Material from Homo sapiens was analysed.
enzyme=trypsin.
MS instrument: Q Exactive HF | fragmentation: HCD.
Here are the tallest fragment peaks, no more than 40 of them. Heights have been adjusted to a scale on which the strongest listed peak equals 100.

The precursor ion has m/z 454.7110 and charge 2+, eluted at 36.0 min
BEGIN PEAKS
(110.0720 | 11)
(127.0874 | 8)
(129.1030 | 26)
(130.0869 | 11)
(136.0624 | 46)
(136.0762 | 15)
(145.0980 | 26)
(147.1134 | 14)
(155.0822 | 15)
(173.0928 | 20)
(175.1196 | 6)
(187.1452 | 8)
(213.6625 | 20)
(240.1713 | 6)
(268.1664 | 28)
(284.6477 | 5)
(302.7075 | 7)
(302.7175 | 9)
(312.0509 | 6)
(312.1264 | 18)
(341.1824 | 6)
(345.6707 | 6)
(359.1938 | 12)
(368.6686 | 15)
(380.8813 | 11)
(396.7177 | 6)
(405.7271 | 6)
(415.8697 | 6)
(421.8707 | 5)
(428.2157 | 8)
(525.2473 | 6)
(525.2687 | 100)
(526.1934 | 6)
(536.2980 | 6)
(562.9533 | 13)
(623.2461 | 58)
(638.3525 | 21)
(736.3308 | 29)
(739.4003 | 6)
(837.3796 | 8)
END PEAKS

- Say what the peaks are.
  y1-H2O	129.10
y1-NH3	130.09
a2	145.10
y1	147.11
b2-H2O	155.08
b2	173.09
b3-H2O	268.17
y5(2+)	312.13
y3-H2O	341.18
y3	359.19
y6(2+)	368.67
prec-H3PO4(2+)	405.73
y4-H3PO4	428.22
y5-H3PO4	525.27
y4	526.19
y5	623.25
y6-H3PO4	638.35
y6	736.33
y7-H3PO4	739.40
y7	837.38

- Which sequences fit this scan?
  ATLPS(ph)PDK
How sure: 99%

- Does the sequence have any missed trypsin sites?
  None present.